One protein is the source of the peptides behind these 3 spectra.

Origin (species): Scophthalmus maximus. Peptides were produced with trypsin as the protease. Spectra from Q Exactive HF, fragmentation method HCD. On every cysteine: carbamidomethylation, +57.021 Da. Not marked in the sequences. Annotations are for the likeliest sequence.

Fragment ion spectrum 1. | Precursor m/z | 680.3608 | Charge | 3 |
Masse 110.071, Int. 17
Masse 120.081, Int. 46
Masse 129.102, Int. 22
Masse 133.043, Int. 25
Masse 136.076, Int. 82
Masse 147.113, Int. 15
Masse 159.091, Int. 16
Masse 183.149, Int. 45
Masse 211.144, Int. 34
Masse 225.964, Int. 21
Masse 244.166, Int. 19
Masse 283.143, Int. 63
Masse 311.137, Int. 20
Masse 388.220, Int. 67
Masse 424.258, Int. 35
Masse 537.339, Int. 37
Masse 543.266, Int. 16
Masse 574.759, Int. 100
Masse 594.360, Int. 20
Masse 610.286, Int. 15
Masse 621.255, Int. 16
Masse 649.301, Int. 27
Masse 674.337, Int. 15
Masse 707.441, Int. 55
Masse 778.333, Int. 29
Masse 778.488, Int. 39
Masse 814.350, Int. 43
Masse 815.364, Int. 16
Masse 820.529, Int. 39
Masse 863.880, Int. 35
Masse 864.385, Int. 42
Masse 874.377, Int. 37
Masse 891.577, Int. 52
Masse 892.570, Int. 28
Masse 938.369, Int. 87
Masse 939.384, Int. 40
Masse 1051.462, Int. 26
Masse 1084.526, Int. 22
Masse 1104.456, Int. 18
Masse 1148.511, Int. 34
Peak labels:
  147.113 y(1)
  388.220 y(4)
  649.301 y(6)
  778.333 y(7)
  938.369 y(8)
  1051.462 y(9)
  1148.511 y(10)
  574.759 y(10)(2+)
  610.286 y(11)(2+)
  211.144 b(2)
  424.258 b(4)
  537.339 b(5)
  707.441 b(7)
  820.529 b(8)
  891.577 b(9)
  129.102 y(1)-H2O
  874.377 y(8)-CH4SO
  183.149 a(2)
  594.360 PVNIIG internal
  133.043 imm. C(cam)
Plausible peptides:
#1 LPVNIIGLAPLCENM[Oxidation]PSGK, near certain

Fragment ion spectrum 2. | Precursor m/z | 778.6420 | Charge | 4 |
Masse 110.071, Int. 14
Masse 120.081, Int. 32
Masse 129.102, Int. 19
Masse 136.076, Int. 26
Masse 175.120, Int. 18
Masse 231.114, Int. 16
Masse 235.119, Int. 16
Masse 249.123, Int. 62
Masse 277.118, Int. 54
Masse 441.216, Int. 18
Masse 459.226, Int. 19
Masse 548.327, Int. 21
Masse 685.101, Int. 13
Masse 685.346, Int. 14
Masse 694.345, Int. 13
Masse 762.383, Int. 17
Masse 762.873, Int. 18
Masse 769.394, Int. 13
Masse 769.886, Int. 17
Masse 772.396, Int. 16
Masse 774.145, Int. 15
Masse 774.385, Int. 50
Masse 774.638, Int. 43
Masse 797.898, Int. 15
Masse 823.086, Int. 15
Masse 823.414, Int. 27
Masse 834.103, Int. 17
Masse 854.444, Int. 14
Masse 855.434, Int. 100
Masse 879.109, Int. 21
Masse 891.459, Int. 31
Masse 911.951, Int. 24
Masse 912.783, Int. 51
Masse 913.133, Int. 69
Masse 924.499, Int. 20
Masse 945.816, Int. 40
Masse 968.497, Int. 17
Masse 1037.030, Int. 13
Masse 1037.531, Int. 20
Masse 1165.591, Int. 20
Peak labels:
  175.120 y(1)
  548.327 y(4)
  891.459 y(7)
  762.383 y(13)(2+)
  797.898 y(14)(2+)
  854.444 y(15)(2+)
  911.951 y(16)(2+)
  968.497 y(17)(2+)
  1037.030 y(18)(2+)
  1165.591 y(20)(2+)
  823.086 y(21)(3+)
  855.434 y(22)(3+)
  879.109 y(23)(3+)
  912.783 y(24)(3+)
  945.816 y(25)(3+)
  277.118 b(2)
  823.414 b(15)(2+)
  459.226 b(4)-H2O
  249.123 a(2)
  774.145 precursor-H2O(4+)
  774.385 precursor-NH3(4+)
  235.119 PH internal
  110.071 imm. H
  120.081 imm. F
  136.076 imm. Y
  774.638 precursor-NH3(4+) iso1
  1037.531 y(18)(2+) iso1
Plausible peptides:
#1 EFVTAPHWAHLDIAGVM[Oxidation]SNKDEVPYLR, near certain

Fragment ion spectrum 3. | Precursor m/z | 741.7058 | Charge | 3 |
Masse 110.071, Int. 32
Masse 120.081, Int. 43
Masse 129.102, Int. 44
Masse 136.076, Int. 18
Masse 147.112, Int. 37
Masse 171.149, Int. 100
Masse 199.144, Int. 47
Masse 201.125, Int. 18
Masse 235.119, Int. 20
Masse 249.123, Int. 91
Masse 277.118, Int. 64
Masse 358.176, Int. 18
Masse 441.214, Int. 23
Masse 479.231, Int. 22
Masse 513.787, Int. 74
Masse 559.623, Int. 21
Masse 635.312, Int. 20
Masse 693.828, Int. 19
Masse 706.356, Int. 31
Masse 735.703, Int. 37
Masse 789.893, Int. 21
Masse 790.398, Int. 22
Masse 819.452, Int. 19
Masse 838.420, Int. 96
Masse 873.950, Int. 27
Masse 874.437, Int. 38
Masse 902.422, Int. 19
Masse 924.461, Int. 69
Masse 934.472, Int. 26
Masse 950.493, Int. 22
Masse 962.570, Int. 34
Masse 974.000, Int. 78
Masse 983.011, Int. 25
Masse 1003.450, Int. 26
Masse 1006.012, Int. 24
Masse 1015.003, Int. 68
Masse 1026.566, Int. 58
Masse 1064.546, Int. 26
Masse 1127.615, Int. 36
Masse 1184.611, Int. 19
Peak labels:
  147.112 y(1)
  479.231 y(4)
  635.312 y(6)
  706.356 y(7)
  819.452 y(8)
  934.472 y(9)
  1184.611 y(11)
  789.893 y(14)(2+)
  838.420 y(15)(2+)
  873.950 y(16)(2+)
  924.461 y(17)(2+)
  974.000 y(18)(2+)
  277.118 b(2)
  129.102 y(1)-H2O
  358.176 b(3)-H2O
  693.828 b(12)-H2O(2+)
  249.123 a(2)
  735.703 precursor-H2O(3+)
  201.125 VT internal
  235.119 PH internal
  110.071 imm. H
  120.081 imm. F
  790.398 y(14)(2+) iso1
Plausible peptides:
#1 EFVTAPHWAHLDIAGVMSNK, near certain

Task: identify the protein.
Cytosol aminopeptidase (lap3, A0A8D3E9H4).

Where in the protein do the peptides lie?
LPVNIIGLAPLCENMPSGK (324-342), EFVTAPHWAHLDIAGVMSNK (471-490), EFVTAPHWAHLDIAGVMSNKDEVPYLR (471-497).

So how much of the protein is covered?
46/521 residues (9%).